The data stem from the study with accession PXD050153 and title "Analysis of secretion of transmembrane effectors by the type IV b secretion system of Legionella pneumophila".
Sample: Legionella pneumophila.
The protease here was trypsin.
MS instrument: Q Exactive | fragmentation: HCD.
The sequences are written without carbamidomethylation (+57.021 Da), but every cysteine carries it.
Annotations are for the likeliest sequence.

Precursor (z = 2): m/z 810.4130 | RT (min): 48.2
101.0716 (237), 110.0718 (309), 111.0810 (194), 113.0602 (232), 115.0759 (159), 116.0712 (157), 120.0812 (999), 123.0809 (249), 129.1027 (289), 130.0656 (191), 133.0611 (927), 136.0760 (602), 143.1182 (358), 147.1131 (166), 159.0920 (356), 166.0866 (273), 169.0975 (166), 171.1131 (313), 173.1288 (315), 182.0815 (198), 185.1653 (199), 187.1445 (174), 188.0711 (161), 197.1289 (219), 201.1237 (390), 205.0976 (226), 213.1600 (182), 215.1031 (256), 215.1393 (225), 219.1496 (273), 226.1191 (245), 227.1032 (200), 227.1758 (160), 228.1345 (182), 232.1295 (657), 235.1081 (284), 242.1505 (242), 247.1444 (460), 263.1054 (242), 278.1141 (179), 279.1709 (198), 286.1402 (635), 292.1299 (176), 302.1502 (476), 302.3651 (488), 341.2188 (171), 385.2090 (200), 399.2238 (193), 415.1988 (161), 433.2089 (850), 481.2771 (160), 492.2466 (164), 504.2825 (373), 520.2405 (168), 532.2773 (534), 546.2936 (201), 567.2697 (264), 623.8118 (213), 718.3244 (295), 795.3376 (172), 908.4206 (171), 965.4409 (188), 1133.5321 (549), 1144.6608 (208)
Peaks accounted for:
133.0611	y(1) +N
232.1295	y(2) +V
263.1054	b(2) +DF
520.2405	b(5) +SGL
795.3376	b(7) +QM[+15.9949]
908.4206	b(8) +I
965.4409	b(9) +G
1133.5321	b(11) +PA
215.1031	y(2)-NH3
286.1402	y(3)-NH3
235.1081	a(2)
492.2466	a(5)
226.1191	internal GPA
242.1505	internal AAV
292.1299	internal FSG
415.1988	internal M[+15.9949]IGP
101.0716	immonium Q
120.0812	immonium F
Peptide: DFSGLQM[+15.9949]IGPALAAVN 0.99
Modified residues: oxidation on M7 | Intensity explained: 34% | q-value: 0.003 | Precursor neutral mass: 1618.811 Da | Peptide ends: one end was not made by the enzyme